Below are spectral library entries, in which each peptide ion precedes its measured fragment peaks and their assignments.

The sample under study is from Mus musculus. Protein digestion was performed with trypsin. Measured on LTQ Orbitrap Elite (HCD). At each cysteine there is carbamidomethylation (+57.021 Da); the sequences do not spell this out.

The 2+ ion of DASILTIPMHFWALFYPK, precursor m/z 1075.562
120.080:70 Imm-F,
129.102:86 y1-H2O,
136.075:61 Imm-Y,
147.112:75 y1,
159.076:40 a2,
175.119:316,
178.278:97,
178.298:62,
187.071:101 b2,
201.123:48 internal SI,
215.139:88 internal LT,
226.155:89 y2-H2O,
243.134:125,
244.165:583 y2,
254.150:53,
256.093:232 b3-H2O,
274.103:369 b3,
310.213:57 internal ILT-H2O,
328.222:43 internal ILT,
330.168:41,
341.182:80,
359.193:67 a4,
366.159:62 internal PMH,
369.177:487 b4-H2O,
371.156:86,
383.192:41,
387.187:304 b4,
397.245:81,
407.229:165 y3,
452.213:128,
470.225:169,
482.261:79 b5-H2O,
484.239:51,
489.164:50,
494.262:50,
500.271:176 b5,
512.269:47,
513.228:69 internal PMHF,
554.297:61 y4,
555.308:44,
556.311:46,
565.298:267,
583.308:595 b6-H2O,
601.319:143 b6,
604.816:55 y9^2,
667.380:45 y5,
678.381:70,
696.392:160 b7-H2O,
699.310:77 internal PMHFW,
718.862:222 y11^2,
726.936:442,
732.939:41,
738.419:61 y6,
770.345:173 internal PMHFWA,
775.406:47 y12^2,
775.911:53 y12^2 iso1,
802.394:40,
826.431:45,
855.429:46,
882.474:54 y14^2,
883.433:247,
924.495:80 y7,
926.045:57,
926.535:64,
966.469:44,
969.475:41,
1002.498:43 b17^2,
1019.070:56,
1019.574:89,
1030.496:272,
1053.584:368,
1061.085:86,
1066.578:78,
1067.084:152,
1071.563:77 y8,
1097.542:61,
1154.533:66,
1155.538:114,
1165.564:70,
1180.675:52,
1193.559:367,
1208.617:61 y9,
1226.612:41 b11,
1283.579:40,
1284.574:50,
1306.648:44,
1431.641:104,
1436.716:957 y11,
1437.717:1000 y11 iso1,
1483.735:51 b13,
1549.802:127 y12,
1550.820:137,
1596.832:50 b14,
1597.828:70 b14 iso1,
1650.854:168 y13,
1665.747:65,
1743.897:59 b15,
1763.929:79 y14,
1907.951:58,
1976.070:88
Reliability: near certain, 99%

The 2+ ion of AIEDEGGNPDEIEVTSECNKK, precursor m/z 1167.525
129.102:42 y1-H2O,
129.721:28,
147.113:28 y1,
157.133:258 a2,
172.075:41,
178.294:50,
185.128:177 b2,
213.087:49 internal PD,
226.119:28,
227.066:57 internal ED-H2O,
229.094:31 internal GGN,
243.141:32,
245.077:129 internal ED,
275.080:29 internal CN,
275.208:58 y2,
302.098:35 internal DEG,
314.173:50 b3,
316.115:34,
340.127:47,
342.129:134 internal PDE,
356.109:58 internal EDE-H2O,
374.120:69 internal EDE,
386.153:27,
389.251:54 y3,
403.177:49 internal CNK,
413.129:28,
427.216:29,
429.196:125 b4,
437.203:33,
445.158:50,
455.214:82 internal PDEI,
470.155:36,
473.163:49,
487.197:29,
502.174:28,
530.244:36 a5,
549.281:251 y4,
558.240:91 b5,
567.172:27,
570.224:27,
584.257:81 internal PDEIE,
602.209:75,
615.266:32 b6,
654.273:49 b7-H2O,
656.214:31,
672.283:85 b7,
678.321:94 y5,
679.315:45,
683.323:75 internal PDEIEV,
697.311:59,
720.302:34,
723.297:30,
741.305:84,
748.331:30 y6-NH3,
751.288:32,
758.329:49 a8,
765.354:331 y6,
768.313:53 b8-H2O,
769.301:103 b8-NH3,
774.861:152 y13^2,
786.326:208 b8,
831.884:40 y14^2,
848.388:51 y7-H2O,
849.375:52 y7-NH3,
853.390:26,
866.402:589 y7,
880.410:30,
883.378:28 b9,
888.910:94 y16^2,
944.426:36 y17-H2O^2,
948.430:36,
953.424:79 y17^2,
965.469:319 y8,
998.404:47 b10,
1010.937:58 y18^2,
1066.448:42 y19-H2O^2,
1075.461:87 y19^2,
1076.496:75 y9-H2O,
1077.474:40 y9-NH3,
1094.510:480 y9,
1127.453:84 b11,
1149.551:43,
1150.522:56,
1158.526:87 prec-H2O^2,
1159.016:138 prec-NH3^2,
1207.593:238 y10,
1240.518:40 b12,
1318.629:52 y11-H2O,
1336.637:209 y11,
1369.565:45 b13,
1402.626:32,
1434.645:28 y12-NH3,
1451.658:71 y12,
1530.712:89 y13-H2O,
1548.715:1000 y13,
1645.727:30 y14-NH3,
1662.746:95 y14,
1719.772:64 y15,
1760.782:31,
1776.796:156 y16
Reliability: near certain, 99%

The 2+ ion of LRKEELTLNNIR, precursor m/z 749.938
120.207:34,
129.094:26,
129.102:331,
130.086:34,
136.076:53,
142.167:40,
147.113:39,
158.092:75 y1-NH3,
175.102:77,
175.119:869 y1,
178.289:506,
185.101:38,
199.181:96,
200.139:81 internal LN-CO,
202.532:36,
211.144:126,
226.119:49,
228.134:69 internal LN,
228.172:59,
229.094:48 internal NN,
240.134:53 internal KE-H2O,
253.166:667 b2-NH3,
258.145:94 internal KE,
268.176:55,
270.192:238 b2,
271.177:109 y2-NH3,
288.203:156 y2,
292.131:51,
342.179:69 internal LNN,
368.198:45,
385.221:131 y3-NH3,
398.286:58 b3,
400.163:50,
402.243:90 y3,
421.757:55,
484.263:50,
493.283:57,
499.260:71 y4-NH3,
499.339:97 a4,
510.301:50 b4-NH3,
516.288:126 y4,
527.328:160 b4,
549.326:97,
549.817:67,
575.317:54,
597.825:89 b10-NH3^2,
606.341:180 b10^2,
611.311:153,
615.346:144 y10^2,
628.384:57,
629.374:151 y5,
630.361:160,
637.826:121,
639.347:84 b5-NH3,
640.368:51,
648.885:59,
656.374:204 b5,
663.381:61,
684.884:238 y11-NH3^2,
693.394:119 y11^2,
719.426:50,
722.366:141,
724.414:61,
727.927:135,
728.428:200,
730.421:269 y6,
732.411:204,
732.916:308,
740.932:243 prec-H2O^2,
741.428:1000 prec-NH3^2,
769.456:66 b6,
843.508:418 y7,
852.493:83 b7-H2O,
870.508:73 b7,
954.532:54 y8-H2O,
955.582:82,
972.548:430 y8,
1055.575:111,
1083.580:71 y9-H2O,
1097.631:120 b9,
1100.540:73,
1101.584:420 y9,
1194.648:88 b10-NH3,
1211.672:249 b10,
1229.684:530 y10,
1274.658:90,
1296.757:124,
1297.771:144,
1324.723:68,
1325.761:114
Reliability: near certain, 99%